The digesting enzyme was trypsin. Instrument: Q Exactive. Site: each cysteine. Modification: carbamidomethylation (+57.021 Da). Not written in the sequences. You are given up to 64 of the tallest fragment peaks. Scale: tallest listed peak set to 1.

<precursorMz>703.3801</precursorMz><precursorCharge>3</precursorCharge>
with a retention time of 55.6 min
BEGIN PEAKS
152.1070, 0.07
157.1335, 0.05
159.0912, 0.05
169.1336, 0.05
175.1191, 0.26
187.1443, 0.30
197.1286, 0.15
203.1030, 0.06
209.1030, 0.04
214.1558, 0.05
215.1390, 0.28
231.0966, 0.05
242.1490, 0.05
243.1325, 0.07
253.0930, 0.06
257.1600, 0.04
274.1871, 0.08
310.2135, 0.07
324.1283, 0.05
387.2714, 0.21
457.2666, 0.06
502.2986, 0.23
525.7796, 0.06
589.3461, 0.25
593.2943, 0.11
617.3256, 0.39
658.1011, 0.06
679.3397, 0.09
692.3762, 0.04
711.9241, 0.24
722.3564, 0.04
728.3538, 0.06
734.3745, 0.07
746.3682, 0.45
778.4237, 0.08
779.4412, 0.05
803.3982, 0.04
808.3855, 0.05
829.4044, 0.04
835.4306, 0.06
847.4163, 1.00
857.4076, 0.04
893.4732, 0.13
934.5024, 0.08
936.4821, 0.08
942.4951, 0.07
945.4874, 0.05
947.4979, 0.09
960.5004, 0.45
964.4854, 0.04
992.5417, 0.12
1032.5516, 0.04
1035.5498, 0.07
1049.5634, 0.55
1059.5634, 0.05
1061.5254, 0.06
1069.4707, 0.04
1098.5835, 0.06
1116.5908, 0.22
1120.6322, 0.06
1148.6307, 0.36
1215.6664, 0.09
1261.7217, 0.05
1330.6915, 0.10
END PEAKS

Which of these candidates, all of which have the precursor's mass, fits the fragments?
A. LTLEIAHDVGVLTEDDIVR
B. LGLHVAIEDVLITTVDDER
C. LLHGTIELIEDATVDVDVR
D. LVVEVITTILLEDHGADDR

Answer: A
b and y ions with a match: 21 for A, 1 for B, 2 for C and 2 for D.

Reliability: 99%
Fragment annotation:
y1: 175.1191
a2: 187.1443
b2-18: 197.1286
int TE-28: 203.1030
int AH: 209.1030
b2: 215.1390
int TE: 231.0966
int LE: 243.1325
int HD: 253.0930
y2-17: 257.1600
y2: 274.1871
b3-18: 310.2135
int AHD: 324.1283
y3: 387.2714
b4: 457.2666
y4: 502.2986
y5: 617.3256
y6-18: 728.3538
y13^2+: 734.3745
y6: 746.3682
y7-18: 829.4044
y7: 847.4163
b8: 893.4732
y8-18: 942.4951
y17^2+: 947.4979
y8: 960.5004
b9: 992.5417
b10: 1049.5634
y9: 1059.5634
y10-18: 1098.5835
y10: 1116.5908
a11: 1120.6322
b11: 1148.6307
y11: 1215.6664
b12: 1261.7217
y12: 1330.6915